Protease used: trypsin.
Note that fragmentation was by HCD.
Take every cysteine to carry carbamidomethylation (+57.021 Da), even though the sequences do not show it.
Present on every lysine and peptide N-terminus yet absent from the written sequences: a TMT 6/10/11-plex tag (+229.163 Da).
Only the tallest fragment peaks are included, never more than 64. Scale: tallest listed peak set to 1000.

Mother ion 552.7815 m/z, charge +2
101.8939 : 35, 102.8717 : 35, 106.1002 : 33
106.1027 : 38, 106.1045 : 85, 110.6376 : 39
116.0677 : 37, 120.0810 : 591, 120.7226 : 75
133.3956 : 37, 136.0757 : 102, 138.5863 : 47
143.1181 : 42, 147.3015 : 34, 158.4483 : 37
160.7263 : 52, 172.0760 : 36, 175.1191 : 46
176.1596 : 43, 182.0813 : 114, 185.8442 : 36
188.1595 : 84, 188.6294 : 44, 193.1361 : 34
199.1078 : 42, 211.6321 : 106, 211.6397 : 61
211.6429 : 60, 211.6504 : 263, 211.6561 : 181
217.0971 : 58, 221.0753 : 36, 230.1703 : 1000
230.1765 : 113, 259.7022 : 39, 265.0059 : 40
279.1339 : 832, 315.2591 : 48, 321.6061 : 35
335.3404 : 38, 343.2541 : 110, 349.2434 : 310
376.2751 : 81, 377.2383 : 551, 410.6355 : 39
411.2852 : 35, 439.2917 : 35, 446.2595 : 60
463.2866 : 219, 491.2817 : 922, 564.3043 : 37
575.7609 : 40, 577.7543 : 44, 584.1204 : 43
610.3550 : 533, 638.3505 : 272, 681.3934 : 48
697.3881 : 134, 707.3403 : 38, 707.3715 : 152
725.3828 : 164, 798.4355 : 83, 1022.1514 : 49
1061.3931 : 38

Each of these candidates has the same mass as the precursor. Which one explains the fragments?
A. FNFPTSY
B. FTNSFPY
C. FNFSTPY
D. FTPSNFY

Option C, FNFSTPY.

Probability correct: 95%
Fragment matches:
120.0810  imm F
136.0757  imm Y
182.0813  y(1)
199.1078  TP internal
230.1703  tag ion
279.1339  y(2)
349.2434  a(1)
377.2383  b(1)
463.2866  a(2)
491.2817  b(2)
610.3550  a(3)
638.3505  b(3)
697.3881  a(4)
707.3715  b(4)-H2O
725.3828  b(4)